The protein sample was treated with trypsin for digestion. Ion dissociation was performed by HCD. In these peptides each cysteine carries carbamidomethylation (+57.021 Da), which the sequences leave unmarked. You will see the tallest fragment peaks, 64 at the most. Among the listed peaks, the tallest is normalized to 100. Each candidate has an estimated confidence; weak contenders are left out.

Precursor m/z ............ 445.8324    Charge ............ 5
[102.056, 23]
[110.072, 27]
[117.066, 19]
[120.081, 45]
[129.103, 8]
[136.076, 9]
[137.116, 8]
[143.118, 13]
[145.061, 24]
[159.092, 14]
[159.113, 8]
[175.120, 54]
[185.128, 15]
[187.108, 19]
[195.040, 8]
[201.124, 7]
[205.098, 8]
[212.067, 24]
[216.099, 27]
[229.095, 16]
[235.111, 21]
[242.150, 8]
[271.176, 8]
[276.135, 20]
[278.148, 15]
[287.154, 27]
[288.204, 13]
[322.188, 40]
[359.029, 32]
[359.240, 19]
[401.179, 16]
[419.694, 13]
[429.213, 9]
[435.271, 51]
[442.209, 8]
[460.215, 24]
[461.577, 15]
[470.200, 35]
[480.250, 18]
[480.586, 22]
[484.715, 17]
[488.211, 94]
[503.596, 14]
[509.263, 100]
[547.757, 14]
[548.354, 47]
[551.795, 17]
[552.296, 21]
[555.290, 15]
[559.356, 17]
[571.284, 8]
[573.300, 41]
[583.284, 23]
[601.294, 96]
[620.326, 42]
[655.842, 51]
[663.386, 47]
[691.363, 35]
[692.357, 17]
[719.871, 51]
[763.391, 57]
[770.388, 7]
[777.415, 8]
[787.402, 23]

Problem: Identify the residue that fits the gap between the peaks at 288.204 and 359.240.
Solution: A difference of 71.036 is observed; it matches alanine (A), residue mass 71.037.

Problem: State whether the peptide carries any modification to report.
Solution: No, none.

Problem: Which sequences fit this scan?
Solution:
  ERDSLVSGAAHREEELSALR [99%]

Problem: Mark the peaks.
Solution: 102.056 [a1] | 110.072 [immonium H] | 117.066 [int(SG-CO)] | 145.061 [int(SG)] | 159.113 [int(VS-CO)] | 175.120 [y1] | 185.128 [int(AL)] | 187.108 [int(VS)] | 201.124 [int(SL)] | 216.099 [int(SGA)] | 271.176 [y2-NH3] | 288.204 [y2] | 359.240 [y3] | 401.179 [b3] | 460.215 [a4] | 470.200 [b4-H2O] | 480.250 [y13+++] | 480.586 [y13+++ M+1] | 488.211 [b4] | 509.263 [y14+++] | 551.795 [y9++] | 552.296 [y9++ M+1] | 559.356 [y5] | 573.300 [a5] | 583.284 [b5-H2O] | 601.294 [b5] | 620.326 [y10++] | 655.842 [y11++] | 691.363 [y12++] | 719.871 [y13++] | 763.391 [y14++] | 787.402 [b7]

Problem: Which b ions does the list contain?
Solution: b3, b4, b5 and b7.

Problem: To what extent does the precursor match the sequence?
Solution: The calculated m/z is 445.8312, so the error is +2.7 ppm.